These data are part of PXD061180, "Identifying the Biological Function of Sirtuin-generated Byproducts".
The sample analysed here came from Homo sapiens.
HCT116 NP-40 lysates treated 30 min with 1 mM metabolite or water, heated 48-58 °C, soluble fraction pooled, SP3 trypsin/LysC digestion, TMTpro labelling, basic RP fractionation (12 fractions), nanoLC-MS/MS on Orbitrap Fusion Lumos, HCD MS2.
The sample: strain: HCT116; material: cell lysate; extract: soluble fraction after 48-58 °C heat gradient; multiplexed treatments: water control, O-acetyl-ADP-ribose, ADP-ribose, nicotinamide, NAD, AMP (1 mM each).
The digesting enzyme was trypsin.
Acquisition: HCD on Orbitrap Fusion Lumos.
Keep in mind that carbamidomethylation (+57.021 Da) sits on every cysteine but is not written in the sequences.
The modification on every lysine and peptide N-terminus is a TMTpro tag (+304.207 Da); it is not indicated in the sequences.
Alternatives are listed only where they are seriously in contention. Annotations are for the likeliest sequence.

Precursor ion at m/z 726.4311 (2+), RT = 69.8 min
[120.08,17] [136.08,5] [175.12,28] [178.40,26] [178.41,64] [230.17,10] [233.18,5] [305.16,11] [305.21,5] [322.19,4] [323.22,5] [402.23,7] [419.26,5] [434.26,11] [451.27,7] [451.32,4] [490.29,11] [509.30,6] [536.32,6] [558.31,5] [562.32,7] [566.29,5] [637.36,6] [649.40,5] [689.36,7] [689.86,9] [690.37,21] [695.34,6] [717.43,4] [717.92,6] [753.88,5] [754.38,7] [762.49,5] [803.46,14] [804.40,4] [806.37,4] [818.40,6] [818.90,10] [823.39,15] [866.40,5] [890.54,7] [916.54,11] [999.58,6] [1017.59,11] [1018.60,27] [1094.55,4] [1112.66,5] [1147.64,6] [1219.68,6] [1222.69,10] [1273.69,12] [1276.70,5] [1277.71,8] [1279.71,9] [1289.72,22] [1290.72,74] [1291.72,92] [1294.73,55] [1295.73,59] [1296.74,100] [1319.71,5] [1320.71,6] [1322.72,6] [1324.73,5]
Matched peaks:
175.12  y1 +R
322.19  y2 +F
536.32  y4 +TL
649.40  y5 +L
762.49  y6 +I
890.54  y7 +Q
1018.60  y8 +Q
434.26  b1 +E
562.32  b2 +Q
690.37  b3 +Q
803.46  b4 +I
916.54  b5 +L
1017.59  b6 +T
305.16  y2-NH3
999.58  b6-H2O
1112.66  b7-H2O
717.43  p-H2O^2
717.92  p-NH3^2
120.08  imm F
305.21  whole tag
Assignment: EQQILTLFR - almost certain, 99%
Modified residues: only the fixed ones | Molecular formula: C60[13C]7H111N15[15N]2O18 | Backbone bonds with an ion: 8 of 8 | Protein: Endoribonuclease LACTB2 (LACTB2, Q53H82)